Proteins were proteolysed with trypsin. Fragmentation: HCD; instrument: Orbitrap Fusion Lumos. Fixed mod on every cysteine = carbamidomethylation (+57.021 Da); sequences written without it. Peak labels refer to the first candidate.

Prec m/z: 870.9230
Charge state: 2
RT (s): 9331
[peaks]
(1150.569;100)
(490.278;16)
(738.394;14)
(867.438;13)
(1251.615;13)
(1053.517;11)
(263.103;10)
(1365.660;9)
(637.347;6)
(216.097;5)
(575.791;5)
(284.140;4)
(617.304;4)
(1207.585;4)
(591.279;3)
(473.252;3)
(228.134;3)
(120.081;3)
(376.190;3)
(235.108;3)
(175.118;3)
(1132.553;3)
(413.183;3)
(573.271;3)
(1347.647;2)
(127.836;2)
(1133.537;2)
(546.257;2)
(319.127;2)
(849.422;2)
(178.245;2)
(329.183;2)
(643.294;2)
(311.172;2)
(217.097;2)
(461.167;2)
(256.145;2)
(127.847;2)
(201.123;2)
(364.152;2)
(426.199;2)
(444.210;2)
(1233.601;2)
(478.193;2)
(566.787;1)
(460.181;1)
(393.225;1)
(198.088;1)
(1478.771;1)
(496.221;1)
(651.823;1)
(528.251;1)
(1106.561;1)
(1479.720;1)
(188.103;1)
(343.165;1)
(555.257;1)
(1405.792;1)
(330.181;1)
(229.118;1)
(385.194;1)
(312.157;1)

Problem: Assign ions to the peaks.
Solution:
* 175.12 = y1
* 393.23 = y3
* 490.28 = y4
* 637.35 = y5
* 738.39 = y6
* 867.44 = y7
* 1053.52 = y8
* 1150.57 = y9
* 575.79 = y9^2+
* 1251.62 = y10
* 1365.66 = y11
* 263.10 = b2
* 376.19 = b3
* 591.28 = b5
* 473.25 = y4-17
* 849.42 = y7-18
* 1132.55 = y9-18
* 1133.54 = y9-17
* 566.79 = y9-18^2+
* 1233.60 = y10-18
* 617.30 = y10-18^2+
* 1347.65 = y11-18
* 573.27 = b5-18
* 235.11 = a2
* 188.10 = NT-28 internal
* 198.09 = NT-18 internal
* 201.12 = DL-28 internal
* 216.10 = NT internal
* 228.13 = LN internal
* 229.12 = DL internal
* 256.15 = PW-28 internal
* 284.14 = PW internal
* 311.17 = LNT-18 internal
* 329.18 = LNT internal
* 413.18 = PWE internal
* 444.21 = DLNT internal
* 120.08 = immonium F

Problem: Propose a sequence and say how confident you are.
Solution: FDLNTPWETFPAFR
Match confidence: high, 99%

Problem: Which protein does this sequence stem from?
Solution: NADH dehydrogenase [ubiquinone] iron-sulfur protein 3, mitochondrial (nuo-2, Q86NC2), residues 230 to 243.

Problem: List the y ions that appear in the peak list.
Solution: y1, y3, y4, y5, y6, y7, y8, y9, y10 and y11.

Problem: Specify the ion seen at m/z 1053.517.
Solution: The annotation at m/z 1053.517 is y8, which stands for the last 8 residues (WETFPAFR), charge 1+.

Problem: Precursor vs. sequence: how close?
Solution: m/z (calc) = 870.9227; error = +0.4 ppm.